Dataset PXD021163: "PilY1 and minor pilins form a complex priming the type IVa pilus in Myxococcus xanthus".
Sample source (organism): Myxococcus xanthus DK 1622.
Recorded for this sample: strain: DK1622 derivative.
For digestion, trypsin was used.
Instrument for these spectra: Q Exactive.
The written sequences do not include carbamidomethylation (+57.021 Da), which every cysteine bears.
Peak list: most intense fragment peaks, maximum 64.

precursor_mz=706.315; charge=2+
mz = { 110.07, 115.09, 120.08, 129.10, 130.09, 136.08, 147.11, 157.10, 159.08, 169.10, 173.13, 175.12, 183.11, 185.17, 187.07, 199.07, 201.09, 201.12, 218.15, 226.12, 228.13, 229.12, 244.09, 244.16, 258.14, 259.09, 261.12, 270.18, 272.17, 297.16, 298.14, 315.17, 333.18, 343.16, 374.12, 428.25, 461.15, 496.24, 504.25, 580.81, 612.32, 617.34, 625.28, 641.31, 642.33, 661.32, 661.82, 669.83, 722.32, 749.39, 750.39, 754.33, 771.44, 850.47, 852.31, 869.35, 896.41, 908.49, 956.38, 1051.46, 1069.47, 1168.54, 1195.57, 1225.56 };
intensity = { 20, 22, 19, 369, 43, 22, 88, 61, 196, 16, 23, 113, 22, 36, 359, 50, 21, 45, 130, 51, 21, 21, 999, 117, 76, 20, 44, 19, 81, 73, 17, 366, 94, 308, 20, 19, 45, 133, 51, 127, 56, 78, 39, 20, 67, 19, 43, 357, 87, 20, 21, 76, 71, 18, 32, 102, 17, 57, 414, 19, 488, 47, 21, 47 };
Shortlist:
1. DAGVLSDEEYN[Deamidated]AK | very high
Mods: deamidation on N11
Formula: C59H90N14O26
Matched intensity: 69%
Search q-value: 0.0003
Precursor neutral mass: 1410.615 Da
Fragment assignments: 147.11: y1, 218.15: y2, 333.18: y3, 496.24: y4, 625.28: y5, 754.33: y6, 869.35: y7, 956.38: y8, 1069.47: y9, 1168.54: y10, 1225.56: y11, 187.07: b2, 244.09: b3, 343.16: b4, 129.10: y1-H2O, 130.09: y1-NH3, 201.12: y2-NH3, 315.17: y3-H2O, 1051.46: y9-H2O, 159.08: a2, 157.10: internal-GV, 228.13: internal-AGV, 259.09: internal-EE, 270.18: internal-GVL, 374.12: internal-DEE, 461.15: internal-SDEE, 136.08: Imm-Y